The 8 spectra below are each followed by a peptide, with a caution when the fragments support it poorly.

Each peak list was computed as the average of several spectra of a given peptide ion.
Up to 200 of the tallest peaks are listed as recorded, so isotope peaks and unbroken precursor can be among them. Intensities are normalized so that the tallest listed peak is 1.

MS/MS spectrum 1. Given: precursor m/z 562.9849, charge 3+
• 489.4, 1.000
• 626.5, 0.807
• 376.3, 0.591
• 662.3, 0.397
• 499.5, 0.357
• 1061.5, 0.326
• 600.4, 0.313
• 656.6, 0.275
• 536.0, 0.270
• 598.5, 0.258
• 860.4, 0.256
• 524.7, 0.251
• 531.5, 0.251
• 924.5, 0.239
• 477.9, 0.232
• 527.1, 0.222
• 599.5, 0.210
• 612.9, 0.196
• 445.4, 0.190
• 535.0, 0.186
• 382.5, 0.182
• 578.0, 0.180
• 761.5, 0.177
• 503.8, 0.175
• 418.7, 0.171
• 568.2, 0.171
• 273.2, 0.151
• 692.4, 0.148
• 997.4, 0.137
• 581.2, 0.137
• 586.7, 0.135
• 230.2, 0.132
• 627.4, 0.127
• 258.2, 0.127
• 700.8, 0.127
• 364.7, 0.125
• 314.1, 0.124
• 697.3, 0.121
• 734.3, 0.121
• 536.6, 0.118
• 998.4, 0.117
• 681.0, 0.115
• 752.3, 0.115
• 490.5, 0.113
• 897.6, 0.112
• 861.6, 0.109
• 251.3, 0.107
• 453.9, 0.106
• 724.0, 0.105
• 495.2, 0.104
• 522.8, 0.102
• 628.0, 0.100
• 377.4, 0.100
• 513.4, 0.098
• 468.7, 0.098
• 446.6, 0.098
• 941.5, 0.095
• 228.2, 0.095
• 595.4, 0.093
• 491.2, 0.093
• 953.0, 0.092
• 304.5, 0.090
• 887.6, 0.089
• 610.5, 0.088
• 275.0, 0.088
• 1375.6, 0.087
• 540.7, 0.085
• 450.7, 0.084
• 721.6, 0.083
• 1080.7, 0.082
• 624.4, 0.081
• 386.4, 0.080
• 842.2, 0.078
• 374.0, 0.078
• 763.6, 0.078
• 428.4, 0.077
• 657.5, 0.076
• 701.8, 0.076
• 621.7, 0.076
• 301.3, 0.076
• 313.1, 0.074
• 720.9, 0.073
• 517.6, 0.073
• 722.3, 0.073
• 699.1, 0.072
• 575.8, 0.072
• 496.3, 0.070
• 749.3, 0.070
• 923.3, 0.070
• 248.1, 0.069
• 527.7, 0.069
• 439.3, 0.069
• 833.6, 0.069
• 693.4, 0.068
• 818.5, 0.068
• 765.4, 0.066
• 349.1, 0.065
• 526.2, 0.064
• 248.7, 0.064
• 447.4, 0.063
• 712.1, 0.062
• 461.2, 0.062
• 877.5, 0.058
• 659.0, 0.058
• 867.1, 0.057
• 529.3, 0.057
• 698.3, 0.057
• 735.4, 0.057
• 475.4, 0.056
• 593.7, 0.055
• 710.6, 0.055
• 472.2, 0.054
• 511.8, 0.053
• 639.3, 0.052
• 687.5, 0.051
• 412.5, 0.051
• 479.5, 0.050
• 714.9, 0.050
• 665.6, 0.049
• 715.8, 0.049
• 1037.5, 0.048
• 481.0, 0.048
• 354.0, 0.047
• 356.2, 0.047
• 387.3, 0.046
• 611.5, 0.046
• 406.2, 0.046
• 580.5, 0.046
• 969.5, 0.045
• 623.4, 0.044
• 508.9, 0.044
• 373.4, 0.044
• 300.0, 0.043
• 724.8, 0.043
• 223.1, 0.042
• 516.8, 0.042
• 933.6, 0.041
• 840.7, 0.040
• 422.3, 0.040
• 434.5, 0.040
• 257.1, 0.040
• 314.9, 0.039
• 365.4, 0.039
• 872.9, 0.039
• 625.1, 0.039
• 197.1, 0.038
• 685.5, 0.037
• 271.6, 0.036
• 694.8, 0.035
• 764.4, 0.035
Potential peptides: {"(tmt)-M(ox)GVEVYHHLK(tmt)": 0.99}
Monoisotopic mass: 1685.9329 Da
Source protein: Enolase 2 (ENO2, P42895)
Position in protein: 190-199
Peak annotations: y2 = 489.4 | y3 = 626.5 | y1 = 376.3 | b4 = 662.3 | b7 = 1061.5 | b9 2+ = 656.6 | b7 2+ = 531.5 | b6 = 924.5 | y7 2+ = 578.0 | b5 = 761.5 | y2 isotope = 490.5 | b6-H2O 2+ = 453.9 | y1 isotope = 377.4 | y6 2+ = 513.4 | y4 = 763.6 | y4 isotope = 764.4

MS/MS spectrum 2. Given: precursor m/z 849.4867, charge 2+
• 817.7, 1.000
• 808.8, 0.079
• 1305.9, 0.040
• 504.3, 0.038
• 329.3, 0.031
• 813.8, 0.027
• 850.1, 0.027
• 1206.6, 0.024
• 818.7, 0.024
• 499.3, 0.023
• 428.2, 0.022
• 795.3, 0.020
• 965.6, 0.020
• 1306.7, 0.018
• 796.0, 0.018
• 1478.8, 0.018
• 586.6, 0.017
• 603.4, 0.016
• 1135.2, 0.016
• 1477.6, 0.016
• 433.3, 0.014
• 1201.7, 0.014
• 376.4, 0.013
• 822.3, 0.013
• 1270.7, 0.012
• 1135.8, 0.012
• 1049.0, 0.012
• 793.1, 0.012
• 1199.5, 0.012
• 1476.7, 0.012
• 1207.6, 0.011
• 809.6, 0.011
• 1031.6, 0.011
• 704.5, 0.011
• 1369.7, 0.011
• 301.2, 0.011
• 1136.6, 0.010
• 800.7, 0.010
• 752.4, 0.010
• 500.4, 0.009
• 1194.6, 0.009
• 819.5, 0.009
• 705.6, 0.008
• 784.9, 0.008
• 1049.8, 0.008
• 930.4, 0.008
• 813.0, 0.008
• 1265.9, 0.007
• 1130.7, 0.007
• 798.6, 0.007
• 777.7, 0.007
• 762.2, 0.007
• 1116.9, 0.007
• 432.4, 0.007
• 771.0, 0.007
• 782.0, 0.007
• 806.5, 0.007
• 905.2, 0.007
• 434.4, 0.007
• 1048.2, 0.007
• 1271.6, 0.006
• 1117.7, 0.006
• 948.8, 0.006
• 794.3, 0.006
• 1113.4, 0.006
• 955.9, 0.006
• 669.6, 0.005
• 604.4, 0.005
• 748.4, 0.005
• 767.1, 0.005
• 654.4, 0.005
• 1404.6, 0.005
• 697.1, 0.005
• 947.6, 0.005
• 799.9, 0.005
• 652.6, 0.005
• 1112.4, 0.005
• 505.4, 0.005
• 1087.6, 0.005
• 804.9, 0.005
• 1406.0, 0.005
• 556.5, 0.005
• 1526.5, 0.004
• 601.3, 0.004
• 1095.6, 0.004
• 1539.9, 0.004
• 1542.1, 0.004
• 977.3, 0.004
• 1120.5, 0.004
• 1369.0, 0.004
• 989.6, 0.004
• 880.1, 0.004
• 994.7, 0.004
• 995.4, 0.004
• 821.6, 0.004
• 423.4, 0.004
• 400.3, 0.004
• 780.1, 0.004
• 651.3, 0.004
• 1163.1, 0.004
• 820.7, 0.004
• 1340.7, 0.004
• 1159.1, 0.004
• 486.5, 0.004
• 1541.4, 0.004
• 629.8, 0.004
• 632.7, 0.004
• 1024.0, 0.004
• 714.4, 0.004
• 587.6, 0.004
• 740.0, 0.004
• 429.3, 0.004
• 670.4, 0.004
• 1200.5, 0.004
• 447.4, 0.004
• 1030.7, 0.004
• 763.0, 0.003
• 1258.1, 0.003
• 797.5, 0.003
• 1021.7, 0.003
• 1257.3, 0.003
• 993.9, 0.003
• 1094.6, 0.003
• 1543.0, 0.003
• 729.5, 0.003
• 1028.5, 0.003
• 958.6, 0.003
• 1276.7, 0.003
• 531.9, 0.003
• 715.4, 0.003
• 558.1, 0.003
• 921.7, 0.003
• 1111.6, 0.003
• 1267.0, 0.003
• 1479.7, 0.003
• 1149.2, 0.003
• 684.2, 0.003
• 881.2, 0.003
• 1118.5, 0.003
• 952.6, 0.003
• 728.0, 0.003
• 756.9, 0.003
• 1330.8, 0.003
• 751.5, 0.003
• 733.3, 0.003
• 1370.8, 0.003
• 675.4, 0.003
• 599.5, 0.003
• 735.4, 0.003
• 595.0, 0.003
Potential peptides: {"(tmt)-VVASM(ox)FNTVAGK(tmt)": 0.90}
Monoisotopic mass: 1696.9588 Da
Peak annotations: b11-NH3 = 1305.9 | y3 = 504.3 | b1 = 329.3 | b3 = 499.3 | b2 = 428.2 | b11-NH3 isotope = 1306.7 | b3 isotope = 500.4 | y3 isotope = 505.4 | b2 isotope = 429.3

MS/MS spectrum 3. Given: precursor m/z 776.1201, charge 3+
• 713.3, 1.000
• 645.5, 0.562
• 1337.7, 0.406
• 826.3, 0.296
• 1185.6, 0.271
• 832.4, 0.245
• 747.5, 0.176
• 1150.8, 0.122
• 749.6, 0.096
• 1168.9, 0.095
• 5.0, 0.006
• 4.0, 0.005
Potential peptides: {"(tmt)-VIVVEC(cam)VLPVNTEATPK(tmt)": 0.60}
Peak annotations: y4 = 645.5 | b10 = 1337.7 | y9 = 1185.6 | b13-H2O 2+ = 832.4

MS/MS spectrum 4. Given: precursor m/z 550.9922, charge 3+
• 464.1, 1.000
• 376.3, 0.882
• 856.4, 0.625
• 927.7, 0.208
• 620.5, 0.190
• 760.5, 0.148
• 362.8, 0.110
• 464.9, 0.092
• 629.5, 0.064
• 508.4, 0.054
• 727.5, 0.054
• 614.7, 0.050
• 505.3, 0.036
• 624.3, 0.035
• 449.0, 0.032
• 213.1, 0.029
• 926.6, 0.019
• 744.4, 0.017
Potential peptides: {"(tmt)-IVDWLASNFK(tmt)": 0.90}
Monoisotopic mass: 1649.9547 Da
Peak annotations: b6 2+ = 464.1 | y1 = 376.3 | b5 = 856.4 | b6 = 927.7 | y3-NH3 = 620.5 | y4 2+ = 362.8 | b9-H2O 2+ = 629.5 | y2-H2O = 505.3

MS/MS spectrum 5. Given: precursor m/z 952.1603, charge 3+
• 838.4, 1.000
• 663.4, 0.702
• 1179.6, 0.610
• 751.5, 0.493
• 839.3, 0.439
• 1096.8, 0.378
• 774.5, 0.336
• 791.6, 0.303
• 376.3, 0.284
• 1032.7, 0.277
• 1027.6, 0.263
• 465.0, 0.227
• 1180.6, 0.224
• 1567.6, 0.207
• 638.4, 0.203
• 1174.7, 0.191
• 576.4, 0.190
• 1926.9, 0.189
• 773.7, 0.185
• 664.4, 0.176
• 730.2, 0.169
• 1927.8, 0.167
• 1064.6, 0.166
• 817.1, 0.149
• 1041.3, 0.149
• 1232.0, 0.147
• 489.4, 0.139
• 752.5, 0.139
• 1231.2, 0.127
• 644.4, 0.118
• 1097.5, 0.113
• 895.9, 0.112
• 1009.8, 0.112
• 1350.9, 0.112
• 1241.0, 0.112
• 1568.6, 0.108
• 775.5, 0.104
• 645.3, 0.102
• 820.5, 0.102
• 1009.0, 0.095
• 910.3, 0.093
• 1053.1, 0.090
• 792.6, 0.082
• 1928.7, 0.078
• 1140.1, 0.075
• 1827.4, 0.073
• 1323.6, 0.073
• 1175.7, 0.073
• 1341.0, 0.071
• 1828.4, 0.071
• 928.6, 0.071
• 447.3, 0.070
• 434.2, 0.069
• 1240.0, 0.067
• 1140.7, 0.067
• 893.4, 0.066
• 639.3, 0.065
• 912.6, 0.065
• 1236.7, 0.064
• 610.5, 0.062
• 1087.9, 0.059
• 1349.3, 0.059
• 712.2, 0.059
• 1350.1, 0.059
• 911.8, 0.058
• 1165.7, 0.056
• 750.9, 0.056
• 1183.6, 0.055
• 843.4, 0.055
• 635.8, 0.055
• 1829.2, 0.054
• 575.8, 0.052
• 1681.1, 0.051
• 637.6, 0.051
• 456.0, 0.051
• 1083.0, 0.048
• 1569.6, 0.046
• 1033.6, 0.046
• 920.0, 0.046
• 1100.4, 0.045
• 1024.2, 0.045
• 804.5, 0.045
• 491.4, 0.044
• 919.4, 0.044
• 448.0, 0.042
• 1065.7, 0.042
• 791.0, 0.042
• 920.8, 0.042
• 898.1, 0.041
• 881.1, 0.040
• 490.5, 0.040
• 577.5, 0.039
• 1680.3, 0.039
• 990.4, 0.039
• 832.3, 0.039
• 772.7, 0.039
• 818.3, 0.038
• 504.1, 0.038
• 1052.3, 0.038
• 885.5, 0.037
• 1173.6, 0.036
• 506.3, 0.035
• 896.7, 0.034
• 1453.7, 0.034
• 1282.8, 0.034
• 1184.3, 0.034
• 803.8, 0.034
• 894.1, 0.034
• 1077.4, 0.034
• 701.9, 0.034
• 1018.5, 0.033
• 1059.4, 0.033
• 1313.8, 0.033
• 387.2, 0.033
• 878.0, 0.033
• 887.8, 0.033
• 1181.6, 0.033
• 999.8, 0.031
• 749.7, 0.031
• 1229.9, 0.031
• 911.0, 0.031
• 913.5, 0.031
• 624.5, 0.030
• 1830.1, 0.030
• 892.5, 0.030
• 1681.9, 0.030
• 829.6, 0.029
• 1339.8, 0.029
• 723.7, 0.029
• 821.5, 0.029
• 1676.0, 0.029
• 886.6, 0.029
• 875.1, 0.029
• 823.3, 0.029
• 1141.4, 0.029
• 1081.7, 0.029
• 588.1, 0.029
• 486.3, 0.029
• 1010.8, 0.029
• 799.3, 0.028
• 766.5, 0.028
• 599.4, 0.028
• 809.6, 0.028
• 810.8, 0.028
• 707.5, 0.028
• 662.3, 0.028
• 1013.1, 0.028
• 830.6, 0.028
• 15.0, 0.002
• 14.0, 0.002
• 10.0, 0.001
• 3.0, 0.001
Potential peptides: {"(tmt)-GFGFISPEDGSEDLFVHQSSIK(tmt)": 0.99}
Monoisotopic mass: 2853.4591 Da
Peak annotations: b6 or y13 2+ = 838.4 | y4 = 663.4 | b9 = 1179.6 | b5 = 751.5 | b18 2+ = 1096.8 | y5-NH3 = 774.5 | y5 = 791.6 | y1 = 376.3 | b17 2+ = 1032.7 | y7 = 1027.6 | y6 2+ = 465.0 | b9 isotope = 1180.6 | b13 = 1567.6 | b4 = 638.4 | y8 = 1174.7 | y3 = 576.4 | b16 = 1926.9 | y4 isotope = 664.4 | b16 isotope = 1927.8 | b8 = 1064.6 | y2 = 489.4 | b5 isotope = 752.5 | b21-H2O 2+ = 1231.2 | y9 2+ = 644.4 | y14 2+ = 895.9 | b13 isotope = 1568.6 | y5-NH3 isotope = 775.5 | b6-H2O = 820.5 | y16 2+ = 1009.0 | y5 isotope = 792.6 | b19 2+ = 1140.1 | b11 = 1323.6 | y8 isotope = 1175.7 | y6 = 928.6 | b2 = 434.2 | b4 isotope = 639.3 | b10 = 1236.7 | b20 2+ = 1183.6 | b3 = 491.4 | b8 isotope = 1065.7 | y2 isotope = 490.5 | y3 isotope = 577.5 | b6-H2O isotope = 821.5 | y13 = 1676.0 | y11 2+ = 766.5

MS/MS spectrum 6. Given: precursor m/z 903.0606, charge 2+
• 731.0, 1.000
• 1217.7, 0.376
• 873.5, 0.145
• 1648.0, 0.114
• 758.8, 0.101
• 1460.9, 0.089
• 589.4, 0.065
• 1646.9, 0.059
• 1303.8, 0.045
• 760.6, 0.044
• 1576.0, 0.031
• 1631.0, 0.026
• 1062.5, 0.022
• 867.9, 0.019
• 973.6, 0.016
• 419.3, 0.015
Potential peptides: {"(tmt)-DGK(tmt)PFVDVLK(tmt)": 0.60}
Peak annotations: y9 2+ = 731.0 | b7 = 1217.7 | y9 = 1460.9

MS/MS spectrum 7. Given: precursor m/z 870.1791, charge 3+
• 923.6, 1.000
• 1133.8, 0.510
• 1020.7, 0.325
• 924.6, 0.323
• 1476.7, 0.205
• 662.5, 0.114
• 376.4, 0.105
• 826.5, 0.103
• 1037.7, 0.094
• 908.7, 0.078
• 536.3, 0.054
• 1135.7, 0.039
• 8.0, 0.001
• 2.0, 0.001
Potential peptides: {"(tmt)-EIPPQLILPDNILPHNAQK(tmt)": 0.90}
Monoisotopic mass: 2607.5154 Da
Peak annotations: y6 = 923.6 | b8 = 1133.8 | b7 or y16 2+ = 1020.7 | y6 isotope = 924.6 | y1 = 376.4 | y5 = 826.5

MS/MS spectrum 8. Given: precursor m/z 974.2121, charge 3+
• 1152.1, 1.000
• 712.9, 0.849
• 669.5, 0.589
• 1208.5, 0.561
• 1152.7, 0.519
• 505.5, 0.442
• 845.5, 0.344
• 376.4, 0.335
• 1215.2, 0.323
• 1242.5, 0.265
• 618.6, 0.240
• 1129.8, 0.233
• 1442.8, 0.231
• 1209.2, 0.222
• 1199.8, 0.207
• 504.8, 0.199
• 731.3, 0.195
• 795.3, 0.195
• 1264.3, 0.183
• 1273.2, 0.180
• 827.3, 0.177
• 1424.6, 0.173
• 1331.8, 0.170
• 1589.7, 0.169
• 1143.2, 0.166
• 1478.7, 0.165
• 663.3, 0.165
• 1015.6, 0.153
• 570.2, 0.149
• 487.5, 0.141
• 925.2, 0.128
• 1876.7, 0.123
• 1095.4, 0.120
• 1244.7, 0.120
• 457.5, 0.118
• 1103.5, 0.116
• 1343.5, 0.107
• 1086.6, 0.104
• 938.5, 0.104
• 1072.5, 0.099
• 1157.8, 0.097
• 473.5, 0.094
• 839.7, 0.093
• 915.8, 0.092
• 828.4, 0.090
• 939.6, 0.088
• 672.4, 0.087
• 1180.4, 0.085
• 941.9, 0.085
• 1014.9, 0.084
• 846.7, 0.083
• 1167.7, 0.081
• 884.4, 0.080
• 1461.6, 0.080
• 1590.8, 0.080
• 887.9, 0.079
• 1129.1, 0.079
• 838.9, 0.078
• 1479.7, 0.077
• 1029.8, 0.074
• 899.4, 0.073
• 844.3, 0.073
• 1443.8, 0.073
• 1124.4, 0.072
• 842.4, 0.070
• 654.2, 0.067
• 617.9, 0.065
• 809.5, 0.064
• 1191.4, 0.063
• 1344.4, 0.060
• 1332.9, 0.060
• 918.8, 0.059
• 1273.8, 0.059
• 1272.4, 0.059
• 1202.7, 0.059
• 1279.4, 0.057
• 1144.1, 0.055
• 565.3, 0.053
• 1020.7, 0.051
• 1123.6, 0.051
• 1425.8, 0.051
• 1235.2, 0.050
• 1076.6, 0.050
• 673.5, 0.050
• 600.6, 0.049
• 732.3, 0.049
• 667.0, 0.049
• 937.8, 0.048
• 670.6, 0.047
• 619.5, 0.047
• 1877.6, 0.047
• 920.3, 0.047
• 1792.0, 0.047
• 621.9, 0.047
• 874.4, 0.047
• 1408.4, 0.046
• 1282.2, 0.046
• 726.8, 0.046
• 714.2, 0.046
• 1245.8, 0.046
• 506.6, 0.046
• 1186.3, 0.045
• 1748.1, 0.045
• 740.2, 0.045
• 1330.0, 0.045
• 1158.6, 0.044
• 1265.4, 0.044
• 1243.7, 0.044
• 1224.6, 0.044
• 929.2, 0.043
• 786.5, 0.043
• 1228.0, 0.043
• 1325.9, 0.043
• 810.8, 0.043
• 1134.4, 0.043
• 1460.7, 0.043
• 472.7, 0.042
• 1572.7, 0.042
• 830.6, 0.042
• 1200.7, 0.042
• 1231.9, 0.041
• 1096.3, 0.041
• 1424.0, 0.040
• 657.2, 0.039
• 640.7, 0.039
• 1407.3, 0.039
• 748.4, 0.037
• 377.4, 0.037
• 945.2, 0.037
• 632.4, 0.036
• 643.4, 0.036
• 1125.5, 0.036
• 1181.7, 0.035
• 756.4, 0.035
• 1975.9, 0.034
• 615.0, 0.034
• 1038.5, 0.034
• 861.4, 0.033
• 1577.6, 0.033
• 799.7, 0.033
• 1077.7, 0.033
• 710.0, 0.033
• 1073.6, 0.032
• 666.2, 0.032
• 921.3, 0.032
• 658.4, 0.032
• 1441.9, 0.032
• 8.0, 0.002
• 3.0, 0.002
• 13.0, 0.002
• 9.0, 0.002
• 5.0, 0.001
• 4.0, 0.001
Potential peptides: {"(tmt)-AGVLVGTGMGGLTVFSDGVQNLIEK(tmt)": 0.99}
Monoisotopic mass: 2919.6145 Da
Peak annotations: b22 2+ = 1152.1 | b14-H2O 2+ = 712.9 | b5 = 669.5 | b23 2+ = 1208.5 | y2 = 505.5 | y5 = 845.5 | y1 = 376.4 | b12 = 1242.5 | y3 = 618.6 | y8 or b11 = 1129.8 | b14 = 1442.8 | b23-H2O 2+ = 1199.8 | y4 = 731.3 | b15 2+ = 795.3 | b24-H2O 2+ = 1264.3 | b24 2+ or y23-H2O 2+ = 1273.2 | b7 or y5-H2O = 827.3 | y10 = 1331.8 | b15 = 1589.7 | b22-H2O 2+ = 1143.2 | y11 = 1478.7 | b13-H2O 2+ = 663.3 | b9 = 1015.6 | b4 = 570.2 | y6 2+ or y2-H2O = 487.5 | y15 2+ or b18 2+ = 925.2 | b21 2+ = 1095.4 | y9 = 1244.7 | b3 = 457.5 | b13 = 1343.5 | b21-H2O 2+ = 1086.6 | b10 or y7 = 1072.5 | b13 2+ = 672.4 | y5 isotope = 846.7 | b8 = 884.4 | b15 isotope = 1590.8 | y11 isotope = 1479.7 | b14 isotope = 1443.8 | b7-H2O = 809.5 | b13 isotope = 1344.4 | y10 isotope = 1332.9 | y4 isotope = 732.3 | b5 isotope = 670.6 | y3 isotope = 619.5 | b12 2+ = 621.9 | y23 2+ = 1282.2 | y9 isotope = 1245.8 | y2 isotope = 506.6 | b12 isotope = 1243.7 | y1 isotope = 377.4

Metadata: Taxon: Zea mays. Precursors were fragmented using CID. Fragment m/z values are accurate only to about 0.5.